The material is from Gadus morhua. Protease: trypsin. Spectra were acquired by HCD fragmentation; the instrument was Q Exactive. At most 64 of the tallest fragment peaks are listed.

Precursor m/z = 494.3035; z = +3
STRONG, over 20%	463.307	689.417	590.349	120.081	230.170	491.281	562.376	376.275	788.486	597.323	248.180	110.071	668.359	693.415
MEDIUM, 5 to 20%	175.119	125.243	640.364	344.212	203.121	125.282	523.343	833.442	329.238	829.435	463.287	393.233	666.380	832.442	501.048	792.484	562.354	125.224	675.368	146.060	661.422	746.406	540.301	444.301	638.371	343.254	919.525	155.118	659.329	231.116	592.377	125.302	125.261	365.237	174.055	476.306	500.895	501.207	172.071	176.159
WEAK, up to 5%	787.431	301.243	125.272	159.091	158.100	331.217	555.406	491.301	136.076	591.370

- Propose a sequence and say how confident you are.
  [TMT6plex]-NFVVVMVSK[TMT6plex] 99%

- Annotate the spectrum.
  120.081 imm(F) | 203.121 internal-VM-CO | 230.170 whole tag | 231.116 internal-VM | 344.212 b1 | 376.275 y1 | 463.287 a2 | 463.307 y2 | 491.281 b2 | 562.354 a3 | 562.376 y3 | 590.349 b3 | 661.422 a4 | 689.417 b4 | 693.415 y4 | 788.486 b5 | 792.484 y5 | 919.525 b6

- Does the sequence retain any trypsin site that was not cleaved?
  None present.

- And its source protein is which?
  UV excision repair protein RAD23 (rad23aa, A0A8C5FAN8), residues 68 to 76.